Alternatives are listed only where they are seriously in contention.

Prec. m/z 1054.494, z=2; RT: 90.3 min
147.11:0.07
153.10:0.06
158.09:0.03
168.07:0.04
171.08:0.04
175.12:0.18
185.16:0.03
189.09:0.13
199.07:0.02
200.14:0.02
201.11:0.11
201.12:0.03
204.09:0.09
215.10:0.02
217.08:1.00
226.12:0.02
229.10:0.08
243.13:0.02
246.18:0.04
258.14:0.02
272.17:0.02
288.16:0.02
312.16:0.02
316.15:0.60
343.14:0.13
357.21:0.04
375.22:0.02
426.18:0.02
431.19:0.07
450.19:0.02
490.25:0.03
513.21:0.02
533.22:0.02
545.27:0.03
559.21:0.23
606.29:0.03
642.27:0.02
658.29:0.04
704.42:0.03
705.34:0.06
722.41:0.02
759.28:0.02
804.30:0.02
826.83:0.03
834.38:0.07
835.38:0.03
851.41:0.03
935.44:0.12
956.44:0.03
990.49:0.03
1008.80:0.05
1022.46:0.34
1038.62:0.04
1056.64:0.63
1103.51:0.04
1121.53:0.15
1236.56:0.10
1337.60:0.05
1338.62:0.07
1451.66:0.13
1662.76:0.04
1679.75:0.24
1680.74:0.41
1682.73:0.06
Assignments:
y(2)+: 246.18
y(3)+: 375.22
y(4)+: 490.25
y(6)+: 705.34
y(7)+: 834.38
y(8)+: 935.44
y(9)+: 1022.46
y(10)+: 1121.53
y(11)+: 1236.56
y(12)+: 1337.60
y(13)+: 1451.66
y(15)+: 1679.75
b(2)+: 217.08
b(3)+: 316.15
y(3)-H2O+: 357.21
y(10)-H2O+: 1103.51
b(2)-H2O+: 199.07
a(2)+: 189.09
a(3)+: 288.16
int PM-CO: 201.11
int DV: 215.10
int PM: 229.10
int PMN: 343.14
int PMNTD: 559.21
y(15)+ isotope: 1680.74
Proposed sequence: SEVIPMNTDVSTENTDEVK
How sure: 0.90
Alternative assignments: -
PTMs: none; Chemical formula: C86H142N22O37S; Calculated monoisotopic mass: 2106.9627 Da; Backbone bonds with an ion: 14 of 18; Precursor neutral mass: 2106.973 Da; Residues whose order the peaks leave open: S1-E2, P5-M6, N14-T15, V18-K19

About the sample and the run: Sample from Schistosoma mansoni. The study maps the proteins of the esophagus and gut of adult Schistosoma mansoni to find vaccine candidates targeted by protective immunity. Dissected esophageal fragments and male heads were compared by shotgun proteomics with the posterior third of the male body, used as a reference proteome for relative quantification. Experimental condition: material: male posterior third (back end); time: adult, 45 days after mouse infection; sex: male. The protease here was trypsin.